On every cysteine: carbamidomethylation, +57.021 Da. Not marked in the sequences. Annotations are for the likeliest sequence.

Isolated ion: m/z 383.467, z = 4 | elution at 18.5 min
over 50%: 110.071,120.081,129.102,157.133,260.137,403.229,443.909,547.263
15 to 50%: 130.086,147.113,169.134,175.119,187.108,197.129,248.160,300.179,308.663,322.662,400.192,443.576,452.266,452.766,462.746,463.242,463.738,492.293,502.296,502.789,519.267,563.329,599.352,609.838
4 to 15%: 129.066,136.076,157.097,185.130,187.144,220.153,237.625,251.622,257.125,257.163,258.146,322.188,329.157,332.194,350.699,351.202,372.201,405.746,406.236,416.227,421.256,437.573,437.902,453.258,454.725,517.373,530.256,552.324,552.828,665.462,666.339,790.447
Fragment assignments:
y1 +K: 147.113
y2 +T: 248.160
y6: 790.447
y7^2+ +I: 452.266
y8^2+ +T: 502.789
y9^2+ +V: 552.324
y10^2+ +D: 609.838
b2 +AI: 185.130
y1-H2O: 129.102
y1-NH3: 130.086
a2: 157.133
y7^2+ isotope: 452.766
y9^2+ isotope: 552.828
Proposed peptide: AIQDVTIKREETK (almost certain, 99%)
PTMs: none
Molecular formula: C65H115N19O23
Bonds covered: 8 of 12
Measured neutral mass: 1529.839 Da

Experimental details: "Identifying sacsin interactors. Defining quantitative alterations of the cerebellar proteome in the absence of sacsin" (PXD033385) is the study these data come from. The study covers Homo sapiens and Mus musculus. Experimental condition: strain: C57BL/6; material: cerebellum; genotype: Sacs knockout; extract: whole tissue lysate (8 M urea); method: Orbitrap Exploris 480. The digesting enzyme was trypsin. MS/MS fragmentation: HCD.